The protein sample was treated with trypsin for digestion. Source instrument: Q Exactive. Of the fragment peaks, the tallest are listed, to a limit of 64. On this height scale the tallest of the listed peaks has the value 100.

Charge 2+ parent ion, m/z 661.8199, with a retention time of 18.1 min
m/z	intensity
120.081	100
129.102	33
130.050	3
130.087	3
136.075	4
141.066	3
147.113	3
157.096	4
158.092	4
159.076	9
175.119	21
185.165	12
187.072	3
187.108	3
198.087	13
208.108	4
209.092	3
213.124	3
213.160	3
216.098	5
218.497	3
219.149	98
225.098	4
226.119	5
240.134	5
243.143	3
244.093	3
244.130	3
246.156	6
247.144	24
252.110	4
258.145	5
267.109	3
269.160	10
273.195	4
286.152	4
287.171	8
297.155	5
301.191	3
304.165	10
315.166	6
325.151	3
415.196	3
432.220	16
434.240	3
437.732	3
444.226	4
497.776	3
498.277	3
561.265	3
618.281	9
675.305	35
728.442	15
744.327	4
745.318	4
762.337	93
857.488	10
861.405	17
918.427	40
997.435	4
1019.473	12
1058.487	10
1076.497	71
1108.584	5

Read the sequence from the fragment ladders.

The precursor at m/z 661.8199, charge 2+, has a neutral mass of 1321.625 Da.

y ladder from the C-terminus, baseline water + proton = 19.018:
y1 175.119: +156.101 = R
y2 246.156: +71.037 = A
y? 432.220: +186.064 = a mass that would fit W, or A + D, or E + G
y? 561.265: +129.045 = E
y? 618.281: +57.016 = G
y? 675.305: +57.024 = G
y? 762.337: +87.032 = S
y? 861.405: +99.068 = V
y? 918.427: +57.022 = G
y? 1019.473: +101.046 = T
y? 1076.497: +57.024 = G
MH+ - last y ion: 246.14 = a mass that would fit F + V

For the b series, read from the N-terminus and start from a proton (1.007):
b2 247.144: +246.137 = a mass that would fit F + V
b3 304.165: +57.021 = G

So far the sequence reads {246.137}GTGVSGGE{186.064}AR, with masses in place of the unread parts.

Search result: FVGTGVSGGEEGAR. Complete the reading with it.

246.137 = FV (calculated 246.137)
186.064 = EG (calculated 186.064)
The whole peptide comes to 1321.626 Da, against 1321.625 measured.

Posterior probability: 0.99
Fragment assignments: [(120.081, "imm F"), (129.102, "int(VG-CO)"), (141.066, "int(GT-H2O)"), (157.096, "int(VG)"), (158.092, "y1-NH3"), (159.076, "int(GT)"), (175.119, "y1"), (187.072, "int(GE)"), (187.108, "int(VS)"), (198.087, "int(GTG-H2O)"), (216.098, "int(GTG)"), (219.149, "a2"), (226.119, "int(GVS-H2O)"), (240.134, "int(VGT-H2O)"), (244.093, "int(GGE)"), (244.130, "int(GVS)"), (246.156, "y2"), (247.144, "b2"), (258.145, "int(VGT)"), (286.152, "b3-H2O"), (304.165, "b3"), (315.166, "int(VGTG)"), (415.196, "y4-NH3"), (432.220, "y4"), (444.226, "b5-H2O"), (561.265, "y5"), (618.281, "y6"), (675.305, "y7"), (744.327, "y8-H2O"), (745.318, "y8-NH3"), (762.337, "y8"), (861.405, "y9"), (918.427, "y10"), (1019.473, "y11"), (1058.487, "y12-H2O"), (1076.497, "y12")]